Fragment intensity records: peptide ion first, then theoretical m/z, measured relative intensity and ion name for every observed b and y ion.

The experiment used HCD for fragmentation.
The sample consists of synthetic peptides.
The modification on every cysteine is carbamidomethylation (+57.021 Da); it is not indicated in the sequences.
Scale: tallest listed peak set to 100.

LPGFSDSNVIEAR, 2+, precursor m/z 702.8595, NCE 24
211.14: 6 = b_2
246.16: 5 = y_2
268.17: 3 = b_3
375.20: 3 = y_3
415.23: 6 = b_4
488.28: 5 = y_4
502.27: 2 = b_5
587.35: 2 = y_5
617.29: 3 = b_6
646.32: 100 = y_12++
701.39: 2 = y_6
788.43: 7 = y_7
903.45: 6 = y_8
917.44: 2 = b_9
990.49: 19 = y_9
1030.52: 2 = b_10
1137.55: 3 = y_10
1159.56: 2 = b_11
1194.57: 16 = y_11

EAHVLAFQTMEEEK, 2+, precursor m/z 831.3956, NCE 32
147.11: 12 = y_1
276.16: 12 = y_2
338.15: 100 = b_3
405.20: 9 = y_3
437.21: 42 = b_4
534.24: 8 = y_4
550.30: 15 = b_5
621.34: 12 = b_6
665.28: 8 = y_5
731.36: 10 = y_12++
766.33: 9 = y_6
768.40: 5 = b_7
894.39: 8 = y_7
1041.46: 22 = y_8
1112.49: 32 = y_9
1225.58: 58 = y_10
1324.65: 19 = y_11

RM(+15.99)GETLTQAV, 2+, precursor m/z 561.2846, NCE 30
118.09: 32 = y_1
189.12: 57 = y_2
317.18: 14 = y_3
352.67: 14 = b_6++
403.20: 48 = b_7++
467.23: 20 = b_8++
490.21: 14 = b_4
502.75: 43 = b_9++
591.26: 36 = b_5
704.34: 100 = b_6
805.39: 48 = b_7
933.45: 70 = b_8
1004.48: 20 = b_9

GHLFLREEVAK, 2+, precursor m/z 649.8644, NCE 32
147.11: 37 = y_1
195.09: 100 = b_2
218.15: 36 = y_2
308.17: 51 = b_3
317.22: 12 = y_3
427.24: 4 = b_7++
446.26: 3 = y_4
455.24: 10 = b_4
491.76: 34 = b_8++
541.29: 22 = b_9++
552.82: 4 = y_9++
576.81: 16 = b_10++
621.35: 4 = y_10++
731.40: 6 = y_6
844.49: 19 = y_7
982.51: 44 = b_8
991.56: 59 = y_8
1081.58: 26 = b_9
1104.64: 64 = y_9
1152.62: 29 = b_10

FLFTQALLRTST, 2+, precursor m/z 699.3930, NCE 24
120.07: 19 = y_1
207.10: 19 = y_2
261.16: 85 = b_2
308.15: 17 = y_3
408.23: 32 = b_3
464.25: 58 = y_4
509.28: 20 = b_4
545.82: 35 = b_9++
569.32: 40 = y_10++
577.33: 38 = y_5
596.35: 14 = b_10++
625.86: 16 = y_11++
637.33: 24 = b_5
639.86: 24 = b_11++
708.37: 14 = b_6
761.45: 75 = y_7
821.46: 23 = b_7
889.51: 55 = y_8
934.54: 14 = b_8
990.56: 74 = y_9
1090.64: 26 = b_9
1137.63: 100 = y_10
1191.69: 12 = b_10

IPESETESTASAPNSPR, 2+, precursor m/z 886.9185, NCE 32
175.12: 4 = y_1
211.14: 23 = b_2
272.17: 15 = y_2
340.19: 23 = b_3
359.20: 6 = y_3
427.22: 11 = b_4
473.25: 2 = y_4
556.26: 14 = b_5
570.30: 100 = y_5
641.34: 37 = y_6
657.31: 6 = b_6
717.33: 2 = y_14++
728.37: 61 = y_7
786.35: 12 = b_7
799.41: 51 = y_8
830.38: 98 = y_16++
873.38: 4 = b_8
900.45: 47 = y_9
974.43: 2 = b_9
987.49: 86 = y_10
1045.47: 4 = b_10
1116.53: 53 = y_11
1203.54: 4 = b_12
1217.58: 71 = y_12
1346.62: 23 = y_13
1433.65: 59 = y_14
1562.69: 36 = y_15
1659.75: 8 = y_16

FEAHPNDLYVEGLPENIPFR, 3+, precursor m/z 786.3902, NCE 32
175.12: 5 = y_1
419.24: 19 = y_3
436.73: 25 = y_7++
462.71: 2 = b_8++
485.21: 7 = b_4
493.28: 1 = y_8++
532.32: 3 = y_4
544.25: 3 = b_9++
646.37: 14 = y_5
775.41: 10 = y_6
811.34: 6 = b_7
872.46: 100 = y_7
924.42: 16 = b_8
985.55: 4 = y_8
1042.57: 15 = y_9
1087.48: 28 = b_9
1171.61: 8 = y_10
1186.55: 7 = b_10
1270.68: 2 = y_11
1372.62: 13 = b_12
1485.70: 3 = b_13

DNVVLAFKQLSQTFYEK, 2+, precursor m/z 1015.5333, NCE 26
329.15: 100 = b_3
428.21: 100 = b_4
439.22: 67 = y_3
541.30: 33 = b_5
612.34: 67 = b_6
801.93: 33 = y_13++
851.46: 33 = y_14++
902.43: 67 = y_7
958.02: 67 = y_16++
1143.57: 67 = y_9
1271.66: 67 = y_10
1418.73: 67 = y_11
1489.77: 33 = y_12